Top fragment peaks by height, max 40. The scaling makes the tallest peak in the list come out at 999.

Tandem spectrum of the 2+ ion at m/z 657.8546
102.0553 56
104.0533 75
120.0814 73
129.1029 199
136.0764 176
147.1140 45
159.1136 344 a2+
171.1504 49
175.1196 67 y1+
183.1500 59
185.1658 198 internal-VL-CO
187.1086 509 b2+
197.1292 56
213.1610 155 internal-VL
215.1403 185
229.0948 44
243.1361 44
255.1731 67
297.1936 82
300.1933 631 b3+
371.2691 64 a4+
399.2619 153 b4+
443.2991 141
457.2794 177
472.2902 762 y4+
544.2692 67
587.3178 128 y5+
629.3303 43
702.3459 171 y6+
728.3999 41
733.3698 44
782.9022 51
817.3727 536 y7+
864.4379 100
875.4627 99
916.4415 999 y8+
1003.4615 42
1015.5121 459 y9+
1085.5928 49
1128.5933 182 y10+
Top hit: SVLVVDDDPSIR
Chance of being right: 0.99
Theoretical neutral mass: 1313.6827 Da
Bonds covered: 8 of 11
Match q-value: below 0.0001
Protein: Response regulator (C3Y92_04400, A0A4P6HHC6)
Residues: 3-14
Measured neutral mass: 1313.695 Da
Order not shown by the fragments: S1-V2, P9-I11
Another precursor seems to contribute: NNPIFVGDPGVGK, charge 2, m/z 657.35; its peaks: y1+ at 147.1140, b2+ at 229.0948, y5+ at 457.2794, y7+ at 629.3303, y8+ at 728.3999, y9+ at 875.4627

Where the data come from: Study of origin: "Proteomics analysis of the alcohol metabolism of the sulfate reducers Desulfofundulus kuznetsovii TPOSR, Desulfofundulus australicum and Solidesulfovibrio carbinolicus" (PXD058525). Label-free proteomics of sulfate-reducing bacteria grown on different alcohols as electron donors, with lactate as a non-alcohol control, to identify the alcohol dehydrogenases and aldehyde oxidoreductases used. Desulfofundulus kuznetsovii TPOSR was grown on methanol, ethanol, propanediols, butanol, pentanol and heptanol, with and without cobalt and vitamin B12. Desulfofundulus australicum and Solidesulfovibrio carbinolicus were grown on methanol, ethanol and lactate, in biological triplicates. Proteolysis was carried out with trypsin. The measurements used Orbitrap Exploris 480 as the mass spectrometer and HCD for fragmentation.